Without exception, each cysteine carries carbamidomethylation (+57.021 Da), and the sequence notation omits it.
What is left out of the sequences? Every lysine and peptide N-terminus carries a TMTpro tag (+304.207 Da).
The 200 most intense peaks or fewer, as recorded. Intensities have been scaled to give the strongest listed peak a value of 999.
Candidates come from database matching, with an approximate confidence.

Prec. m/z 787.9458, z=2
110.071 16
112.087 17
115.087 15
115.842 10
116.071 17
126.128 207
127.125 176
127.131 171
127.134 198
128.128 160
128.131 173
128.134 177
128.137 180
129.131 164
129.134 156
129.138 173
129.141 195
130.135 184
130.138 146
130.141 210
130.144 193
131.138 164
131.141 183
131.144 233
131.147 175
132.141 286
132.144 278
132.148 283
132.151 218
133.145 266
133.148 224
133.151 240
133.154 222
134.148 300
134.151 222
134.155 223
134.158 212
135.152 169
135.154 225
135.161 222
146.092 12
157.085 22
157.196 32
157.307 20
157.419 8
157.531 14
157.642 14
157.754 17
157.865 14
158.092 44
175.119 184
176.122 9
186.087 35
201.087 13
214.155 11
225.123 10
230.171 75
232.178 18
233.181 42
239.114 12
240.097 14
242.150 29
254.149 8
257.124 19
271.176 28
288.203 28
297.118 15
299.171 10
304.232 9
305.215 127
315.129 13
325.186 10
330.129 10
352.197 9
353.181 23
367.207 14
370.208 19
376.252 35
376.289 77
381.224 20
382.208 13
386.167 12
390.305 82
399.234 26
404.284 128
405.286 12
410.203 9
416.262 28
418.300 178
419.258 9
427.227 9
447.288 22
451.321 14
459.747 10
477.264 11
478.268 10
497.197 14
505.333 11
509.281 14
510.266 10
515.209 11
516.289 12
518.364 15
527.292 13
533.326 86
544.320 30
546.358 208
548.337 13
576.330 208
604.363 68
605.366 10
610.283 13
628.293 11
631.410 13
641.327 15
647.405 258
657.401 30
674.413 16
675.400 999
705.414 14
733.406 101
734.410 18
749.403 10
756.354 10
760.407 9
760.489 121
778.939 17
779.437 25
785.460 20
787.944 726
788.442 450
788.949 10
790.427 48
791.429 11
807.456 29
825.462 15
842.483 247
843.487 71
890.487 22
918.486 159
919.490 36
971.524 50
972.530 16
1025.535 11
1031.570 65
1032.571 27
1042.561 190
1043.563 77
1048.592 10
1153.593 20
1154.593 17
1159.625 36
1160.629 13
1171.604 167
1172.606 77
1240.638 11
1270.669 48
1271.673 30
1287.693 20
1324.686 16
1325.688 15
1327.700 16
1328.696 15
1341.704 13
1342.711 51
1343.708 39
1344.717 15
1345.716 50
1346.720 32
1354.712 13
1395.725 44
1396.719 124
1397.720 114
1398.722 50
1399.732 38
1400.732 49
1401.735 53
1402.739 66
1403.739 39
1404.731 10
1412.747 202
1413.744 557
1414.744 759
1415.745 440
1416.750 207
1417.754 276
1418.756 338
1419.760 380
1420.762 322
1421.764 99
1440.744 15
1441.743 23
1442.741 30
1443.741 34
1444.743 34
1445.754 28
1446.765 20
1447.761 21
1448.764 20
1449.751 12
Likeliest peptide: VEAEGQLQQLR - 99%
Mods: only the fixed ones; Calculated mass: 1573.8749 Da; Error: +1.4 ppm; Explained intensity: 59%; Bonds covered: 10 of 10; Precursor neutral mass: 1573.877 Da; Order not shown by the fragments: none
Marked peaks:
112.087: Imm-R-NH3
126.128: reporter ion
127.125: reporter ion
127.131: reporter ion
127.134: reporter ion
128.128: reporter ion
128.131: reporter ion
128.134: reporter ion
128.137: reporter ion
129.131: reporter ion
129.134: reporter ion
129.138: reporter ion
129.141: reporter ion
130.135: reporter ion
130.138: reporter ion
130.141: reporter ion
130.144: reporter ion
131.138: reporter ion
131.141: reporter ion
131.144: reporter ion
131.147: reporter ion
132.141: reporter ion
132.144: reporter ion
132.148: reporter ion
132.151: reporter ion
133.145: reporter ion
133.148: reporter ion
133.151: reporter ion
133.154: reporter ion
134.148: reporter ion
134.151: reporter ion
134.155: reporter ion
134.158: reporter ion
135.152: reporter ion
135.154: reporter ion
135.161: reporter ion
158.092: y1-NH3+
175.119: y1+
176.122: y1+ 13C
271.176: y2-NH3+
288.203: y2+
297.118: internal EGQ-H2O
299.171: internal GQL
305.215: cleaved tag
315.129: internal EGQ
330.129: internal EAE
370.208: internal QLQ
376.289: a1+
386.167: internal AEGQ
399.234: y3-NH3+
404.284: b1+
405.286: b1+ 13C
416.262: y3+
427.227: internal GQLQ
477.264: y8-H2O++
505.333: a2+
527.292: y4-NH3+
533.326: b2+
544.320: y4+
604.363: b3+
605.366: b3+ 13C
657.401: y5+
705.414: a4+
733.406: b4+
734.410: b4+ 13C
778.939: precursor-H2O++
779.437: precursor-NH3++
785.460: y6+
787.944: precursor++
788.442: precursor++ 13C
788.949: precursor++ 13C2
790.427: b5+
791.429: b5+ 13C
825.462: y7-NH3+
842.483: y7+
843.487: y7+ 13C
890.487: a6+
918.486: b6+
919.490: b6+ 13C
971.524: y8+
972.530: y8+ 13C
1025.535: y9-NH3+
1031.570: b7+
1032.571: b7+ 13C
1042.561: y9+
1043.563: y9+ 13C
1153.593: y10-H2O+
1154.593: y10-H2O+ 13C
1159.625: b8+
1160.629: b8+ 13C
1171.604: y10+
1172.606: y10+ 13C
1270.669: b9-NH3+
1271.673: b9-NH3+ 13C
1287.693: b9+

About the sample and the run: Sample species: Homo sapiens. Experimental condition: material: cells. For digestion, trypsin was used. Frag. method: HCD.